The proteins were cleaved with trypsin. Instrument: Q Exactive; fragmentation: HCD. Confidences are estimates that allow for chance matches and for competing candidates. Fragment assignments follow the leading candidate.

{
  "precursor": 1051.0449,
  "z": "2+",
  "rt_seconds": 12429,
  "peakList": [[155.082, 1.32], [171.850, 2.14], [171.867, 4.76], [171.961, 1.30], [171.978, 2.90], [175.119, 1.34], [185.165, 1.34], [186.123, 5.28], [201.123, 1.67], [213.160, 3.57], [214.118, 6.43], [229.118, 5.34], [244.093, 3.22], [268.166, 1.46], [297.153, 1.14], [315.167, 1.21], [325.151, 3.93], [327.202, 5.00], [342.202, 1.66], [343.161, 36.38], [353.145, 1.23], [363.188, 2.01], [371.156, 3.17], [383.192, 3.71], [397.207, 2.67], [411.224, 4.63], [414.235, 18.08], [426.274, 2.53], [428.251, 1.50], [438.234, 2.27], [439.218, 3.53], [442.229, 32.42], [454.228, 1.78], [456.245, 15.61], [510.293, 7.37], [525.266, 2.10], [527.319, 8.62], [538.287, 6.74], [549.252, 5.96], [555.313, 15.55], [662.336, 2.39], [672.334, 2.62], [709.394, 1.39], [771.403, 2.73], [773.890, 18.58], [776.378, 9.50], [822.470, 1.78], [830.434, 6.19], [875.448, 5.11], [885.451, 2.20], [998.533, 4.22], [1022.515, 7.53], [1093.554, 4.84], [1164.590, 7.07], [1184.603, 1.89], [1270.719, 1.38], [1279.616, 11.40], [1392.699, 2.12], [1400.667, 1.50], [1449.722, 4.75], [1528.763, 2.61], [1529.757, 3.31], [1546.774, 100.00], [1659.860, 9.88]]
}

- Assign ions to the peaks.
  y3 +SEK at 363.19, y5 +GE at 549.25, y6 +I at 662.34, y7 +N at 776.38, y8 +V at 875.45, y9 +F at 1022.52, y10 +A at 1093.55, y11 +A at 1164.59, y12 +D at 1279.62, y13 +I at 1392.70, y14 +G at 1449.72, y15 +P at 1546.77, y15^2 at 773.89, y16 +L at 1659.86, y16^2 at 830.43, b2 +VE at 229.12, b3 +N at 343.16, b4 +V at 442.23, b5 +L at 555.31, b7 +PG at 709.39, b8 +I at 822.47, y15-18 at 1528.76, y15-17 at 1529.76, b3-18 at 325.15, b5-17 at 538.29, a2 at 201.12, a3 at 315.17, a4 at 414.24, a5 at 527.32, internal PG at 155.08, internal VL-28 at 185.17, internal NV-28 at 186.12, internal VL at 213.16, internal NV at 214.12, internal EN at 244.09, internal LPG at 268.17, internal NVL at 327.20, internal PGID at 383.19, internal PGIDA at 454.23, internal ENVL at 456.25, internal PGIDAA at 525.27

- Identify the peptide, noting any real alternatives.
  VENVLPGIDAAFVNIGESEK
ID confidence: confident, 99%

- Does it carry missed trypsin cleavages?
  No, none.

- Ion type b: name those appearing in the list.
  b2, b3, b4, b5, b7 and b8.

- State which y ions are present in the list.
  y3, y5, y6, y7, y8, y9, y10, y11, y12, y13, y14, y15 and y16.